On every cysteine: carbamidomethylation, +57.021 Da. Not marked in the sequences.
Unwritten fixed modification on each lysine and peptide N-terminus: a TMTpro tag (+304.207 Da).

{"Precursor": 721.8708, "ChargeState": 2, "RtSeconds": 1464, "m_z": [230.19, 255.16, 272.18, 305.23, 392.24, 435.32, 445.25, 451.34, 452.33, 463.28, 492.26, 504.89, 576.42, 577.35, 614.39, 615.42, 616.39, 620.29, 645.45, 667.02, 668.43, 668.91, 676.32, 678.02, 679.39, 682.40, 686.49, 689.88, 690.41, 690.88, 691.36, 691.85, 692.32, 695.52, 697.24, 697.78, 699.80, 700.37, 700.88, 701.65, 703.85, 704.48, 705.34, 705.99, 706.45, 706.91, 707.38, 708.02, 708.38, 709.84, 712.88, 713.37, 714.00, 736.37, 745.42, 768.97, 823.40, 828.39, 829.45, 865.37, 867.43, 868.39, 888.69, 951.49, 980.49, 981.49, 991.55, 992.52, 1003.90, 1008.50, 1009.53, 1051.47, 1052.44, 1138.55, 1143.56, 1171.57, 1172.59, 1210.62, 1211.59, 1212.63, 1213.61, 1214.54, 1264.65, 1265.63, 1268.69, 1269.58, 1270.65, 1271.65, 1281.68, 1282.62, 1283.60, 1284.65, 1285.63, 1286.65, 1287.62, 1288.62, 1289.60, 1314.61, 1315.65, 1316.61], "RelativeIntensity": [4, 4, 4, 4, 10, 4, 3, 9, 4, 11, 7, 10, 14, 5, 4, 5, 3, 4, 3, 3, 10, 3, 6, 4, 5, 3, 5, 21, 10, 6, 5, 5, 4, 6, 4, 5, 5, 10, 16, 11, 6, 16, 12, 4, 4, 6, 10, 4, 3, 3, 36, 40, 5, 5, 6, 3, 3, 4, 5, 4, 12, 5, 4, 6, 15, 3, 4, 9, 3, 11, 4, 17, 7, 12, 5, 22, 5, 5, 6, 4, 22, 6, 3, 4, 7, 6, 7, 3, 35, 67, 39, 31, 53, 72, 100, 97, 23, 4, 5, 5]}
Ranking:
- SALCSQGYPR (prob. 0.99)
Modifications: only the fixed ones
Chemical formula: C55[13C]7H100N16[15N]2O19S
Share of listed intensity explained: 22%
Cleavages seen: 9 of 9
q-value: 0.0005
Precursor neutral mass: 1441.727 Da
Residues the ladder does not order: none
Labelled peaks: 255.16 = y2-NH3; 272.18 = y2; 392.24 = b1; 445.25 = b2-H2O; 463.28 = b2; 492.26 = y4; 576.42 = b3; 577.35 = b3 13C; 620.29 = y5; 690.41 = y6-NH3; 707.38 = y6; 712.88 = precursor-H2O²⁺; 736.37 = b4; 823.40 = b5; 867.43 = y7; 868.39 = y7 13C; 951.49 = b6; 980.49 = y8; 981.49 = y8 13C; 991.55 = b7-NH3; 1008.50 = b7; 1009.53 = b7 13C; 1051.47 = y9; 1052.44 = y9 13C; 1143.56 = a8; 1171.57 = b8; 1172.59 = b8 13C; 1268.69 = b9; 1269.58 = b9 13C

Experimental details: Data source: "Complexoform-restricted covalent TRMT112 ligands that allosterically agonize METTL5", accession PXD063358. Sample species: Homo sapiens. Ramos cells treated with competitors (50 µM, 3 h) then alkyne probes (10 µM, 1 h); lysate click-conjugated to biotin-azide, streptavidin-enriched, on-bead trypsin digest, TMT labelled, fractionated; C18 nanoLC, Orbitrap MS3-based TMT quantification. Digested with trypsin. How were the ions fragmented? By CID. Fragment tolerance: 0.5 m/z.